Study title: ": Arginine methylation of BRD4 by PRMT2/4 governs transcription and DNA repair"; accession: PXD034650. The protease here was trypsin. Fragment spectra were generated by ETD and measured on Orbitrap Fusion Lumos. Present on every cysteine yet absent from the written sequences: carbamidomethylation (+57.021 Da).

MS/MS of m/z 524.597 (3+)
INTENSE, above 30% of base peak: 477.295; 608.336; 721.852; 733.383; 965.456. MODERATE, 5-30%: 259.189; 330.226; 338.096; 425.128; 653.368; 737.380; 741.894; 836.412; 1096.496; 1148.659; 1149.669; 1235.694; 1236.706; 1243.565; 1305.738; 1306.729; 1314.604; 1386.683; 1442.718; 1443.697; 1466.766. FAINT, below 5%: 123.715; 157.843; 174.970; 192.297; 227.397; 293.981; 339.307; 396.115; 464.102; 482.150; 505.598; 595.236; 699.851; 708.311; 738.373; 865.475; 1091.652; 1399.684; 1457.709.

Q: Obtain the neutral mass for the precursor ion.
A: The m/z less the proton mass (1.00728), all multiplied by 3, is 1570.769 Da.

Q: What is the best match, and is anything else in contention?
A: CCSGILKEMFAKK
Conf.: 0.99

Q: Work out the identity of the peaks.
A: 259.19 is z2 +KK, 330.23 is z3 +A, 477.30 is z4 +F, 608.34 is z5 +M, 737.38 is z6 +E, 865.48 is z7 +K, 1091.65 is z9 +IL, 1148.66 is z10 +G, 1235.69 is z11 +S, 338.10 is c2 +CC, 425.13 is c3 +S, 482.15 is c4 +G, 595.24 is c5 +I, 836.41 is c7 +LK, 965.46 is c8 +E, 1096.50 is c9 +M, 1243.57 is c10 +F, 1314.60 is c11 +A, 721.85 is c12 2+ +K, 1149.67 is z10+H, 1236.71 is z11+H